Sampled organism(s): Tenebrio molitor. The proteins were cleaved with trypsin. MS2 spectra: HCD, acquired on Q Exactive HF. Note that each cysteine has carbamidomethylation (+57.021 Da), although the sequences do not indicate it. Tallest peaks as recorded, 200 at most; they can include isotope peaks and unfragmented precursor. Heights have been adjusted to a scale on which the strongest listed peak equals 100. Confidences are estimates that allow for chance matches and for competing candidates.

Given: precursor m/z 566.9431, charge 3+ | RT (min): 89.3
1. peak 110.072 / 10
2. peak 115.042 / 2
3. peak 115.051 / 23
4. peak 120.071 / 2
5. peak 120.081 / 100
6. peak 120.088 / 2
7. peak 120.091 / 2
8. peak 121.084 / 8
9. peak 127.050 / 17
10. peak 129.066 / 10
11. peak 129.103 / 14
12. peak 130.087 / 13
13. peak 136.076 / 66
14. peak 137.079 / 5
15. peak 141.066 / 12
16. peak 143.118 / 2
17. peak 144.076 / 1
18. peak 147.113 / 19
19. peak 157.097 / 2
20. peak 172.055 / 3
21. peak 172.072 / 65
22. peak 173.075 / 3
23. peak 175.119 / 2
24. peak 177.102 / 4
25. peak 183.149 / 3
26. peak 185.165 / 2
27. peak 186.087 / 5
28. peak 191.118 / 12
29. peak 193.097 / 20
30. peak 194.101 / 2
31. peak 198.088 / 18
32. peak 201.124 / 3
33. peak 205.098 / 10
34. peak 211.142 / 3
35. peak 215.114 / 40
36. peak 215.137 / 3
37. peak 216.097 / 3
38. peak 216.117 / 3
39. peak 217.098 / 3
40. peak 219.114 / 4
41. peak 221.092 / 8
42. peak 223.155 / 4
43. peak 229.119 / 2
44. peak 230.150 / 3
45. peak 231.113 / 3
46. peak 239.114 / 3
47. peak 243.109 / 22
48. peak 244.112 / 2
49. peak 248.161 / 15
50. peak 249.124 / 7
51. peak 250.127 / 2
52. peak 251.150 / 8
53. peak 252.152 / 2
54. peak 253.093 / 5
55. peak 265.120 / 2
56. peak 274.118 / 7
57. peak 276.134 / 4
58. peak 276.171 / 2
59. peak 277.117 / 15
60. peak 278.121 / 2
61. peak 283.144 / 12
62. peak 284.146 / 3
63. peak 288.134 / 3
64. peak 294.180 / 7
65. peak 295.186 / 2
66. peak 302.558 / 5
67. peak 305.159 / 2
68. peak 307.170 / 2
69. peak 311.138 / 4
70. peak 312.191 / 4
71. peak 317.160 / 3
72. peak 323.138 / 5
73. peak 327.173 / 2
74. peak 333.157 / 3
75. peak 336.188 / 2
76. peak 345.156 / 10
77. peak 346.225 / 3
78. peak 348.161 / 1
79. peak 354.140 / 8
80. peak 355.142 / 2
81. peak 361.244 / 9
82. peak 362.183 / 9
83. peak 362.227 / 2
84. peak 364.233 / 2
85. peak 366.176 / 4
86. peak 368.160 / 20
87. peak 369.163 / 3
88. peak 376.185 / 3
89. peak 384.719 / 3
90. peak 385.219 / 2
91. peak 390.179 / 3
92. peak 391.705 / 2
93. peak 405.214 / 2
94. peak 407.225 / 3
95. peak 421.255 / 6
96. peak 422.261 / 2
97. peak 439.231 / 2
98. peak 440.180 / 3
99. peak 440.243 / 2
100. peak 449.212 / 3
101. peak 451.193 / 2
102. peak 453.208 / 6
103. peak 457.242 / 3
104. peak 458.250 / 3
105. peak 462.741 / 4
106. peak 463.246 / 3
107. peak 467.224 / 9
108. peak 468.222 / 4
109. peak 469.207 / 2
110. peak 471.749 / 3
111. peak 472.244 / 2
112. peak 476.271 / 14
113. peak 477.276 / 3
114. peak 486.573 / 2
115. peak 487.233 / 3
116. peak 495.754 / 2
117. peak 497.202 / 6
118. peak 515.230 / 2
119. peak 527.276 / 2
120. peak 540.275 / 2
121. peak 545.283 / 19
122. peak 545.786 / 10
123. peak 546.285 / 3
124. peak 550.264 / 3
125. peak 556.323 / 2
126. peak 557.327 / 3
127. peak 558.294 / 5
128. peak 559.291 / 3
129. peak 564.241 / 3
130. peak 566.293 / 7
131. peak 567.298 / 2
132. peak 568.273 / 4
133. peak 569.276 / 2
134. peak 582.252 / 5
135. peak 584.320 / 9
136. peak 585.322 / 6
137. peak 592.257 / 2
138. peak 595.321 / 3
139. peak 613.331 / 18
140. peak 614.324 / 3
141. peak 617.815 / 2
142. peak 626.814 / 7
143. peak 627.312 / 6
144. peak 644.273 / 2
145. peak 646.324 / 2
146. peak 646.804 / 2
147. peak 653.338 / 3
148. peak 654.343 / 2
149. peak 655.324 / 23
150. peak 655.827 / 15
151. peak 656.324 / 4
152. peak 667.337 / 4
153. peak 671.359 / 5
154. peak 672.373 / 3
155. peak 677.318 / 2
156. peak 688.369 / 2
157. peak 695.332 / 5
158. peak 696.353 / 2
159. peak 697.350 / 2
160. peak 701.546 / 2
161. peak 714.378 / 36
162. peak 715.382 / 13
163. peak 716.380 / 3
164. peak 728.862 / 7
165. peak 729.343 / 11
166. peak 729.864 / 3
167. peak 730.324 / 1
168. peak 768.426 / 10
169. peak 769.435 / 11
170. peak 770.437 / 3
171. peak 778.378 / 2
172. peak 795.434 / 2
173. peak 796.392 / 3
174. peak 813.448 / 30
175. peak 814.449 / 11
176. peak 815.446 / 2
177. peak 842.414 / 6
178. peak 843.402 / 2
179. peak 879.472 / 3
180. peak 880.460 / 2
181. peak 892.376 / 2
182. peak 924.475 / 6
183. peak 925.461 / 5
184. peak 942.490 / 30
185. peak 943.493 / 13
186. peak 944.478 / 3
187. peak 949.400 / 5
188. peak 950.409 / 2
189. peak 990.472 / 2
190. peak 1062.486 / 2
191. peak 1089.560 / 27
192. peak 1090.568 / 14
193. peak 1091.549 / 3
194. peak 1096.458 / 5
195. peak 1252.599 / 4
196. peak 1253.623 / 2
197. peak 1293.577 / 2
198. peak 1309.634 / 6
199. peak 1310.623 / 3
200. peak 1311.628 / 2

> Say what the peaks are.
| m/z | ion |
|---|---|
| 147.113 | y(1) +K |
| 248.161 | y(2) +T |
| 361.244 | y(3) +I |
| 476.271 | y(4) +D |
| 613.331 | y(5) +H |
| 307.170 | y(5)++ |
| 714.378 | y(6) +T |
| 813.448 | y(7) +V |
| 407.225 | y(7)++ |
| 942.490 | y(8) +E |
| 471.749 | y(8)++ |
| 1089.560 | y(9) +F |
| 545.283 | y(9)++ |
| 626.814 | y(10)++ +Y |
| 1309.634 | y(11) +G |
| 655.324 | y(11)++ |
| 728.862 | y(12)++ +F |
| 115.051 | b(2) +GG |
| 172.072 | b(3) +G |
| 243.109 | b(4) +A |
| 390.179 | b(5) +F |
| 129.103 | y(1)-H2O |
| 130.087 | y(1)-NH3 |
| 230.150 | y(2)-H2O |
| 595.321 | y(5)-H2O |
| 795.434 | y(7)-H2O |
| 924.475 | y(8)-H2O |
| 925.461 | y(8)-NH3 |
| 462.741 | y(8)-H2O++ |
| 617.815 | y(10)-H2O++ |
| 646.324 | y(11)-H2O++ |
| 592.257 | b(7)-H2O |
| 144.076 | a(3) |
| 215.114 | a(4) |
| 362.183 | a(5) |
| 129.066 | int GA |
| 177.102 | int FG-CO |
| 186.087 | int GGA |
| 191.118 | int AF-CO |
| 193.097 | int GY-CO |
| 201.124 | int VT |
| 205.098 | int FG |
| 215.137 | int IT |
| 219.114 | int AF |
| 221.092 | int GY |
| 229.119 | int EV |
| 239.114 | int TH |
| 249.124 | int FE-CO |
| 253.093 | int HD |
| 276.134 | int GAF |
| 277.117 | int FE |
| 283.144 | int YF-CO |
| 311.138 | int YF |
| 333.157 | int GGAF |
| 354.140 | int THD |
| 366.176 | int HDI |
| 368.160 | int FGY |
| 376.185 | int FEV |
| 440.180 | int YFE |
| 453.208 | int VTHD |
| 467.224 | int EVTH |
| 497.202 | int GYFE |
| 515.230 | int FGYF |
| 110.072 | imm H |
| 120.081 | imm F |
| 136.076 | imm Y |
| 121.084 | imm F 13C |
| 137.079 | imm Y 13C |
| 173.075 | b(3) 13C |
| 194.101 | int GY-CO 13C |
| 216.117 | a(4) 13C |
| 244.112 | b(4) 13C |
| 250.127 | int FE-CO 13C |
| 278.121 | int FE 13C |
| 284.146 | int YF-CO 13C |
| 355.142 | int THD 13C |
| 369.163 | int FGY 13C |
| 463.246 | y(8)-H2O++ 13C |
| 468.222 | int EVTH 13C |
| 477.276 | y(4) 13C |
| 545.786 | y(9)++ 13C |
| 546.285 | y(9)++ 13C2 |
| 627.312 | y(10)++ 13C |
| 655.827 | y(11)++ 13C |
| 656.324 | y(11)++ 13C2 |
| 715.382 | y(6) 13C |
| 716.380 | y(6) 13C2 |
| 814.449 | y(7) 13C |
| 815.446 | y(7) 13C2 |
| 943.493 | y(8) 13C |
| 1090.568 | y(9) 13C |

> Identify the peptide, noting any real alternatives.
* GGGAFGYFEVTHDITK (99%)
Probably mixed in: HLLGYSQQPLTYFK, 3+, precursor 565.64. Ions: b(2) 251.150, y(2) 294.180, b(3) 364.233, b(4) 421.255, y(3) 457.242, y(4) 558.294, b(5) 584.320, y(6) 768.426